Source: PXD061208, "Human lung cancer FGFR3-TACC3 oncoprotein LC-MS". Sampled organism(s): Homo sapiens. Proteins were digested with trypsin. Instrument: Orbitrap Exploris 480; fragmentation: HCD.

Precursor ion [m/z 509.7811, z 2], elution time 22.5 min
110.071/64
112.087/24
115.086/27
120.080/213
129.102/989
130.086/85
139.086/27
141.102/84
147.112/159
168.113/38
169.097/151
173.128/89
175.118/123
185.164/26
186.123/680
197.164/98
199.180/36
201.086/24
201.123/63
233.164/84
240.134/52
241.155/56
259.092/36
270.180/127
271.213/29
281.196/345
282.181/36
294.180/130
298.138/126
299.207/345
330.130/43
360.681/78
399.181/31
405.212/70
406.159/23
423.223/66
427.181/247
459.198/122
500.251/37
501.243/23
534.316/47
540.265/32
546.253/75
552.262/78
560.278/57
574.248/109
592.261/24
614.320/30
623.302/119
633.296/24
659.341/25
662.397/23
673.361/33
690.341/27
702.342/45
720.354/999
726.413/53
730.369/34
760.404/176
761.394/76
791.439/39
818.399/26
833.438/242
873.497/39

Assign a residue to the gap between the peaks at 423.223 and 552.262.
The residue mass of glutamate (E) is 129.043, which matches the gap of 129.039.

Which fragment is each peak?
120.080: imm(F) | 129.102: y1-H2O | 130.086: y1-NH3 | 147.112: y1 | 168.113: b2-H2O | 169.097: b2-NH3 | 186.123: b2 | 201.086: internal AE | 259.092: internal EE | 271.213: a3 | 281.196: b3-H2O | 282.181: b3-NH3 | 294.180: y2 | 298.138: internal PAE | 299.207: b3 | 330.130: internal AEE | 360.681: y6++ | 405.212: y3-H2O | 406.159: internal EEF | 423.223: y3 | 427.181: internal PAEE | 552.262: y4 | 574.248: internal PAEEF | 623.302: y5 | 702.342: y6-H2O | 720.354: y6 | 833.438: y7

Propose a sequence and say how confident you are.
GKLPAEEFK
How sure: 0.99

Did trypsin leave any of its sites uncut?
1: after K2.

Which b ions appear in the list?
b2 and b3.

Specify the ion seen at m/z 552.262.
The peak at m/z 552.262 belongs to y4, i.e. the last 4 residues (EEFK), charge 1+.